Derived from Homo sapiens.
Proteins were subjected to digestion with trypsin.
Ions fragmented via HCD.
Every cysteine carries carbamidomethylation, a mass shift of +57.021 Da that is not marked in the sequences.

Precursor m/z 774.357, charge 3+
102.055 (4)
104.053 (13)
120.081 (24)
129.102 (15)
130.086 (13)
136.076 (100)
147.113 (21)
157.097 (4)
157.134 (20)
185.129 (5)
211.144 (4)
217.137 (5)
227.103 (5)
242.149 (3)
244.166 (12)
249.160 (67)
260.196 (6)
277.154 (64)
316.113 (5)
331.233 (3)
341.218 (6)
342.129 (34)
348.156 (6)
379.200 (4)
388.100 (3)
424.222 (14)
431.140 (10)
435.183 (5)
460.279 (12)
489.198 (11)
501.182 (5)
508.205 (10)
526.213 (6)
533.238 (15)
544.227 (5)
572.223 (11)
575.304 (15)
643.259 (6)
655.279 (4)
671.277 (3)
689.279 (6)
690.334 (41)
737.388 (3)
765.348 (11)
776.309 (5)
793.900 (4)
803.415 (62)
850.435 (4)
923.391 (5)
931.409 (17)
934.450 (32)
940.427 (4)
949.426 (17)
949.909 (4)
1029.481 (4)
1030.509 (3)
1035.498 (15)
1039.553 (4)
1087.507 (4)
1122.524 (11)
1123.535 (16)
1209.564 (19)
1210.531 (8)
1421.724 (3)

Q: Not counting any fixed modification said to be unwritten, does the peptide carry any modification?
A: No.

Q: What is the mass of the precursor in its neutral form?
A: 2320.049 Da = 3 × (m/z − 1.00728).

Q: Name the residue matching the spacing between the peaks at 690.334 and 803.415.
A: Gap: 113.081 | Match: leucine or isoleucine (L/I) | Residue mass: 113.084

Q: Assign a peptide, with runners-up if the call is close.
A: YLFPEDPSYSSTMIDDEALK
Estimated probability: 99%

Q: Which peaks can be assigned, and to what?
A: immonium E = 102.055; immonium M = 104.053; immonium F = 120.081; y1-H2O = 129.102; y1-NH3 = 130.086; immonium Y = 136.076; y1 = 147.113; int AL-CO = 157.134; int AL = 185.129; int PE = 227.103; a2 = 249.160; y2 = 260.196; b2 = 277.154; int DEA = 316.113; y3 = 331.233; int PED = 342.129; int PSY = 348.156; b3 = 424.222; int DDEA = 431.140; int PSYS = 435.183; y4 = 460.279; int FPED = 489.198; int PEDPS = 526.213; y5 = 575.304; int PEDPSY = 689.279; y6 = 690.334; b6 = 765.348; y7 = 803.415; b8-H2O = 931.409; y8 = 934.450; y17-H2O++ = 940.427; b8 = 949.426; y9 = 1035.498; y10 = 1122.524; y11 = 1209.564

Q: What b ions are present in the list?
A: b2, b3, b6 and b8.

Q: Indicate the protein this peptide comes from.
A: 5'-AMP-activated protein kinase catalytic subunit alpha-1 (PRKAA1, Q13131), residues 286 to 305.